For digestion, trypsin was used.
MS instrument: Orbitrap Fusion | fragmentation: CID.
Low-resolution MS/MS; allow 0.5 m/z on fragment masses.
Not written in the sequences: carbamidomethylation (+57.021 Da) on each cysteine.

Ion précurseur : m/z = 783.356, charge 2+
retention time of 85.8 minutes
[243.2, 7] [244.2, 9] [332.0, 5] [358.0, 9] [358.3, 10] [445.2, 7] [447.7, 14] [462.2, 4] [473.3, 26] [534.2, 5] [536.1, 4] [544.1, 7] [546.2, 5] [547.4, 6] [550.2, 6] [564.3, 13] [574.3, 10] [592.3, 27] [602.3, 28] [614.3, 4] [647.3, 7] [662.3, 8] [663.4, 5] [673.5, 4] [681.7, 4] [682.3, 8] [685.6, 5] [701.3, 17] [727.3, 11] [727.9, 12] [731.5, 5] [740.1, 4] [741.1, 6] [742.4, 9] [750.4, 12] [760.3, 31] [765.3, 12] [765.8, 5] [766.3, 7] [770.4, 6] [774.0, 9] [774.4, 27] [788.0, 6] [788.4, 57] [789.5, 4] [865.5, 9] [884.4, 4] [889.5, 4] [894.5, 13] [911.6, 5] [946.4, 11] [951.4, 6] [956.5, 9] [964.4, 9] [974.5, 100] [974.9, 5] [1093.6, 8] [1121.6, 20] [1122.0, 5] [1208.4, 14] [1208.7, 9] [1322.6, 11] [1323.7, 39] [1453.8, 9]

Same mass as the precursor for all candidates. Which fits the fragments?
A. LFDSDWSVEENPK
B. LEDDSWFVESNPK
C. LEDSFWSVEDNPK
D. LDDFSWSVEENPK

LEDSFWSVEDNPK, option C. Matching the b and y ions to the spectrum gives 4 for A, 16 for B, 20 for C and 4 for D.

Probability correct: 99%
Fragment matches:
243.2 b2
244.2 y2
358.3 y3 or b3
445.2 b4
473.3 y4
564.3 a5
574.3 b5-H2O
592.3 b5
602.3 y5
662.3 y11 2+
701.3 y6
750.4 a6
760.3 b6-H2O
770.4 y7-H2O
774.4 precursor-H2O 2+
788.4 y7
789.5 y7 13C
865.5 b7
946.4 b8-H2O
956.5 y8-H2O
964.4 b8
974.5 y8
1093.6 b9
1121.6 y9
1208.7 y10
1322.6 b11
1323.7 y11